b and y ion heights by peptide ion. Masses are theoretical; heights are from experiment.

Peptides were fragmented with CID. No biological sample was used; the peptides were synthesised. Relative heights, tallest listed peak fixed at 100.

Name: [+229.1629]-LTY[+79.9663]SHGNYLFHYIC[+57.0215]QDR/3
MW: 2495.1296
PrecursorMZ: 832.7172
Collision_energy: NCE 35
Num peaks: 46
290.1459 4 y2
343.2543 22 b1
346.1632 1 y5²⁺
418.2045 7 y3
427.6949 3 y6²⁺
444.3019 5 b2
456.2149 17 b5²⁺
484.7256 7 b6²⁺
496.2244 14 y7²⁺
541.7471 83 b7²⁺
569.7585 15 y8²⁺
578.2351 29 y4
623.2787 100 b8²⁺
626.3006 15 y9²⁺
679.8208 60 b9²⁺
687.3316 7 b3
691.3192 47 y5
707.8323 24 y10²⁺
753.3550 54 b10²⁺
764.8537 18 y11²⁺
774.3636 20 b4
793.3644 54 y12²⁺
821.8845 41 b11²⁺
854.3825 79 y6
861.8939 13 y13²⁺
903.4161 33 b12²⁺
905.4099 6 y14²⁺
911.4225 27 b5
959.9582 36 b13²⁺
968.4440 13 b6
991.4414 85 y7
1026.9248 4 y15²⁺
1039.9735 13 b14²⁺
1077.4486 22 y16²⁺
1082.4869 14 b7
1104.0028 14 b15²⁺
1138.5099 63 y8
1161.5162 76 b16²⁺
1245.5503 7 b8
1251.5939 20 y9
1358.6343 6 b9
1414.6572 5 y10
1505.7028 12 b10
1528.7002 2 y11
1585.7217 1 y12
1722.7805 1 y13

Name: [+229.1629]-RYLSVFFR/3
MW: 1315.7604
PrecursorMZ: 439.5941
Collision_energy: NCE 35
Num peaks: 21
175.1190 16 y1
193.6393 13 b1²⁺
235.1315 3 y3²⁺
275.1710 5 b2²⁺
322.1874 13 y2
331.7130 4 b3²⁺
375.2290 12 b4²⁺
384.7238 1 y6²⁺
386.2713 3 b1
424.7632 20 b5²⁺
469.2558 53 y3
498.2974 100 b6²⁺
549.3347 1 b2
568.3242 23 y4
571.8316 58 b7²⁺
655.3562 31 y5
749.4507 2 b4
768.4403 6 y6
848.5192 6 b5
931.5036 4 y7
995.5876 7 b6

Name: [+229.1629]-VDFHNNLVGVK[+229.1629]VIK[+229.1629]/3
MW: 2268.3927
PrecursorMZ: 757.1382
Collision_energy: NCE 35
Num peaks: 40
329.2386 16 b1
364.7001 7 b4²⁺
376.2757 48 y1
421.7216 15 b5²⁺
444.2656 100 b2
473.3467 23 y4²⁺
478.7430 71 b6²⁺
489.3598 38 y2
522.8809 17 y5²⁺
535.2850 35 b7²⁺
551.3916 94 y6²⁺
584.8193 11 b8²⁺
588.4282 33 y3
591.3340 23 b3
600.9258 29 y7²⁺
613.3300 20 b9²⁺
657.4679 15 y8²⁺
662.8642 6 b10²⁺
714.4893 32 y9²⁺
728.3929 49 b4
771.5108 25 y10²⁺
840.0403 28 y11²⁺
841.4932 72 b11²⁺
842.4358 13 b5
891.0273 60 b12²⁺
913.5745 71 y12²⁺
945.6861 38 y4
947.5694 60 b13²⁺
956.4788 19 b6
971.0880 42 y13²⁺
1044.7545 9 y5
1069.5629 24 b7
1101.7760 58 y6
1168.6312 23 b8
1200.8444 18 y7
1225.6527 8 b9
1313.9285 4 y8
1324.7211 10 b10
1427.9714 3 y9
1542.0143 2 y10

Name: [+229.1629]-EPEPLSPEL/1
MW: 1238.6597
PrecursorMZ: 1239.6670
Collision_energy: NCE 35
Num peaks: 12
358.1973 3 y3
359.2128 9 b1
445.2293 4 y4
456.2656 3 b2
585.3082 58 b3
655.3661 31 y6
682.3609 5 b4
795.4450 50 b5
881.4615 55 y8
882.4770 100 b6
979.5298 3 b7
1108.5724 42 b8

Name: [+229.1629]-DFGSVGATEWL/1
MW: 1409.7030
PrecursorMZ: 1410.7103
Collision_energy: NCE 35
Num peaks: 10
492.2656 6 b2
549.2870 7 b3
636.3190 24 b4
735.3875 30 b5
792.4089 29 b6
863.4460 38 b7
964.4937 28 b8
1066.5204 5 y10
1093.5364 100 b9
1279.6156 74 b10